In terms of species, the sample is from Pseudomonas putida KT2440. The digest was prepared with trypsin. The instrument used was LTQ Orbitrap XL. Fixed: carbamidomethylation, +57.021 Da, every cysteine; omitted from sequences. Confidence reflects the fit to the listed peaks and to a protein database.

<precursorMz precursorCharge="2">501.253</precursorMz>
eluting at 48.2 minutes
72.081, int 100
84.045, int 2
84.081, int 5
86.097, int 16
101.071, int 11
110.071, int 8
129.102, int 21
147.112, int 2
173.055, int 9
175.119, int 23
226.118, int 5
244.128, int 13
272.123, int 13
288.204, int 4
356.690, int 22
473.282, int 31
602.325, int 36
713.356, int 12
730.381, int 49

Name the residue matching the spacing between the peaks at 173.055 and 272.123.
Subtraction gives 99.068, which matches the residue mass of valine (V) (99.068).

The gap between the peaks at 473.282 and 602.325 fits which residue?
Between the peaks lies a gap of 129.043, matching glutamate (E), for which the residue mass is 129.043.

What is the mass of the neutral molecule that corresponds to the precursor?
1000.491 Da; that is (m/z − 1.00728) times 2.

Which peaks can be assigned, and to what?
72.081 immonium V; 84.045 immonium E-18; 86.097 immonium L/I; 101.071 immonium Q; 173.055 b2; 175.119 y1; 244.128 a3; 272.123 b3; 288.204 y2; 356.690 y6-18(2+); 473.282 y4; 602.325 y5; 713.356 y6-17; 730.381 y6

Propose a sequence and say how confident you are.
DGVQEGQLR
Est. probability: 95%

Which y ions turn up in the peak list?
y1, y2, y4, y5 and y6.

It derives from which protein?
Smr domain protein (PP_1824, Q88LV3), residues 75 to 83.